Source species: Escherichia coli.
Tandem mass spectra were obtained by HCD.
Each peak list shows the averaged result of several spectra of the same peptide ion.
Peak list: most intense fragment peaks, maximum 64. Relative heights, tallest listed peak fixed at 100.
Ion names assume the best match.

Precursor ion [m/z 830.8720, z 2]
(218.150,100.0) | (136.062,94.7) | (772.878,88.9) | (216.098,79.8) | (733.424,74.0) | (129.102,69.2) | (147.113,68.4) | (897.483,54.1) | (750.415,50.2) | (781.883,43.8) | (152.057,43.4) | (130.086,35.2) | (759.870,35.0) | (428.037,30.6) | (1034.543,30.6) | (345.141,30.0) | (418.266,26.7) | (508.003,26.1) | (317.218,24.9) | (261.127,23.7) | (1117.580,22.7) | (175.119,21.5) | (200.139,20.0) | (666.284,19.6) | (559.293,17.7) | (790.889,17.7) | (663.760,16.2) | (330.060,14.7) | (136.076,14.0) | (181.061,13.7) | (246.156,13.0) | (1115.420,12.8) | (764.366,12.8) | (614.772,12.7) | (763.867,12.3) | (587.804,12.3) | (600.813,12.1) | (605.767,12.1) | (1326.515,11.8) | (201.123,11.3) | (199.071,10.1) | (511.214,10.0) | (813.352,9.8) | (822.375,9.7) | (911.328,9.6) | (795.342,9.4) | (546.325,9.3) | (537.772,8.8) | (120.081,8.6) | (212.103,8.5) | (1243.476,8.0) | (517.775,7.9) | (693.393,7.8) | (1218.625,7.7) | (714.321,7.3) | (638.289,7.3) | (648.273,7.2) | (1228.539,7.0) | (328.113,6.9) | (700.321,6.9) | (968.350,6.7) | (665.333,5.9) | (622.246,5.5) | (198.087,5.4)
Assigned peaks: 147.113 is y1+, 218.150 is y2+, 317.218 is y3+, 418.266 is y4+, 546.325 is y5+, 693.393 is y6+, 750.415 is y7+, 897.483 is y8+, 1034.543 is y9+, 517.775 is y9++, 216.098 is b2+, 345.141 is b3+, 911.328 is b7+, 968.350 is b8+, 1115.420 is b9+, 1243.476 is b10+, 622.246 is b10++, 129.102 is y1-H2O+, 130.086 is y1-NH3+, 200.139 is y2-H2O+, 201.123 is y2-NH3+, 1117.580 is y10-H3PO4+, 559.293 is y10-H3PO4++, 1218.625 is y11-H3PO4+, 714.321 is y12-H2O++, 198.087 is b2-H2O+, 199.071 is b2-NH3+, 328.113 is b3-NH3+, 666.284 is b6-H3PO4+, 813.352 is b7-H3PO4+, 1326.515 is b11-H2O+, 663.760 is b11-H2O++, 781.883 is precursor-H3PO4++, 120.081 is imm(F)
Possible sequences: {"SQETT[Phospho]HFGFQTVAK": "probable"}
Calculated mass: 1659.7294 Da; Taxon: Escherichia coli